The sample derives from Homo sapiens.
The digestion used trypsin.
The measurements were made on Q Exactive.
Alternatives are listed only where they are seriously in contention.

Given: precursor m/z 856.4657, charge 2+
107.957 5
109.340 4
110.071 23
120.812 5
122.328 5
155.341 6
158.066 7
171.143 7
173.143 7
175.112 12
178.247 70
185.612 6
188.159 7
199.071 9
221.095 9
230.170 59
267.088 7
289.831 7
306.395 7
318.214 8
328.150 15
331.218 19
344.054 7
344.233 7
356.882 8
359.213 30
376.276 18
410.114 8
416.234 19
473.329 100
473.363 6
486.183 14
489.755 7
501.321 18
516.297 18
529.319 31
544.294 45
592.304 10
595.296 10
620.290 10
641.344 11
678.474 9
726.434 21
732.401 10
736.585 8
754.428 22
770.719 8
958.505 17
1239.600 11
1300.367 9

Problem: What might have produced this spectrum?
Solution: (+229.16)-EGQPIPESGDPK(+229.16) - 99%

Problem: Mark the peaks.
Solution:
y2	473.329
tag ion	230.170
b3	544.294
b1	359.213
b5	754.428
a5	726.434
a1	331.218
b2	416.234
a3	516.297
y1	376.276
y7	958.505
int PESGD	486.183
b4	641.344
b10	1239.600
y5	732.401

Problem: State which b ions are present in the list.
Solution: b1, b2, b3, b4, b5 and b10.

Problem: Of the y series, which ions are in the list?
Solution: y1, y2, y5 and y7.

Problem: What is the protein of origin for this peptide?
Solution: Signal-induced proliferation-associated protein 1 (SIPA1, Q96FS4), residues 949 to 960.

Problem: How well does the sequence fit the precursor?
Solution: The expected m/z is 856.4670, making the error -1.5 ppm.